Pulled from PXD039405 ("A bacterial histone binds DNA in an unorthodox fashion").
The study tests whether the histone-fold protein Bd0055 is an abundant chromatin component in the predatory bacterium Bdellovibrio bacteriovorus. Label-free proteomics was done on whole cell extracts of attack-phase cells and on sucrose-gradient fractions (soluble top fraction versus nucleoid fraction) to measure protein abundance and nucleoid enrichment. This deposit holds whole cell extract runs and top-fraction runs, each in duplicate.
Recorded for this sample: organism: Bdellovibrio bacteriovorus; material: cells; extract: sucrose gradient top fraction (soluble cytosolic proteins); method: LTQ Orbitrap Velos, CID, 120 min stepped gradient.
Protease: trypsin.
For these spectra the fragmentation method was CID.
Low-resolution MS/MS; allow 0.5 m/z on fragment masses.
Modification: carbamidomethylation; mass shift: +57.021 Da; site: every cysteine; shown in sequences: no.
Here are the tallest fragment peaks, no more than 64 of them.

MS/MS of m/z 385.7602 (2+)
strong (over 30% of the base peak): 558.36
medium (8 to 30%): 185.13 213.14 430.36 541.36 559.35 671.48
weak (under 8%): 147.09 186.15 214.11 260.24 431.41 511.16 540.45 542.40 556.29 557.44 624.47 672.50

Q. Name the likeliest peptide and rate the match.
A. VLQGLLK
Probability correct: 99%
Also possible: none in contention

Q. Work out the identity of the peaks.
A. y5 = 558.36, a2 = 185.13, y5 isotope = 559.35, b2 = 213.14, y4 = 430.36, y6 = 671.48, y5-NH3 = 541.36, y6 isotope = 672.50, y4 isotope = 431.41, y5-NH3 isotope = 542.40, y5-H2O = 540.45, y2 = 260.24, b6 = 624.47, y1 = 147.09

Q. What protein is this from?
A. Malonyl CoA-acyl carrier protein transacylase (AZI87_11900, A0A162G849, Bdellovibrio bacteriovorus), residues 288 to 294; the same sequence is also encoded elsewhere (other genes: 2).

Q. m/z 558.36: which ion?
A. m/z 558.36, ion y5, the last 5 residues (QGLLK), charge 1+.